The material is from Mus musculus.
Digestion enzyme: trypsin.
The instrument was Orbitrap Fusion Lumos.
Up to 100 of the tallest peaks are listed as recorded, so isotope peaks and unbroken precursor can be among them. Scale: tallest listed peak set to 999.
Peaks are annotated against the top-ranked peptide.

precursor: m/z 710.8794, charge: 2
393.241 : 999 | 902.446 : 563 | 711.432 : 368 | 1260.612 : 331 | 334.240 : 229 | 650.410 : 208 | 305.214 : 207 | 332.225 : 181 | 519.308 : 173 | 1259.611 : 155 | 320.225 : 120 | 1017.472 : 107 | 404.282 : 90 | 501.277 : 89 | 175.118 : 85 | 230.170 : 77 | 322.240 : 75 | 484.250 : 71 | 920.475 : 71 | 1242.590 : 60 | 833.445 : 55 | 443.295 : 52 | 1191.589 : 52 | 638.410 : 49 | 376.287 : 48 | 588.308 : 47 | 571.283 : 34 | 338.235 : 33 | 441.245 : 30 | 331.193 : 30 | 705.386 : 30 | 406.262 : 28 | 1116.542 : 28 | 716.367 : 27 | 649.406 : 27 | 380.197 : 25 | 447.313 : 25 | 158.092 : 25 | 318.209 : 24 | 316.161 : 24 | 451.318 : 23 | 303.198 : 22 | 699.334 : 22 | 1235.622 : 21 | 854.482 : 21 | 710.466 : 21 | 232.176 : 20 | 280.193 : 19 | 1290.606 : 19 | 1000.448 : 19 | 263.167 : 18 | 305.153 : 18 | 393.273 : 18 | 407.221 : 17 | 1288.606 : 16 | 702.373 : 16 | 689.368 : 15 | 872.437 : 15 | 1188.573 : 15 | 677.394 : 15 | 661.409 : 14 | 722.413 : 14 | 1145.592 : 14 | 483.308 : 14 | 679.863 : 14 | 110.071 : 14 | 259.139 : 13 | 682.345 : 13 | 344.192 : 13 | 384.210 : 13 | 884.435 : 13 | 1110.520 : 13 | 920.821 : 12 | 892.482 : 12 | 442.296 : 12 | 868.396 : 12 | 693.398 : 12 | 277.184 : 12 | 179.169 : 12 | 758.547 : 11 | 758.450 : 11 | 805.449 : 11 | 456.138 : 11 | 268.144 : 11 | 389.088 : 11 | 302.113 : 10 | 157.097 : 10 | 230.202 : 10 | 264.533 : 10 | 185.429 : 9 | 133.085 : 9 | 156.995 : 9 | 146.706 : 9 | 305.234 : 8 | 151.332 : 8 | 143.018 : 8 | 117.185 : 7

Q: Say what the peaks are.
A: 158.092 = y1-NH3; 175.118 = y1; 259.139 = y2-NH3; 305.214 = intact tag; 316.161 = y3-NH3; 376.287 = a1; 404.282 = b1; 484.250 = y5-NH3; 501.277 = y5; 519.308 = b2; 571.283 = y6-NH3; 588.308 = y6; 677.394 = a3; 699.334 = y7-NH3; 705.386 = b3; 716.367 = y7; 805.449 = a4; 833.445 = b4; 884.435 = y8-H2O; 892.482 = a5; 902.446 = y8; 920.475 = b5; 1000.448 = y9-NH3; 1017.472 = y9; 1145.592 = b8

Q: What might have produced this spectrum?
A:
* [+304.2071]-VDWQSPAGTR (prob. 0.99)

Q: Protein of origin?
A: Transmembrane protein 177 (Tmem177, Q8BPE4), residues 129 to 138.

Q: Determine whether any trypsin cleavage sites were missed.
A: No missed cleavages.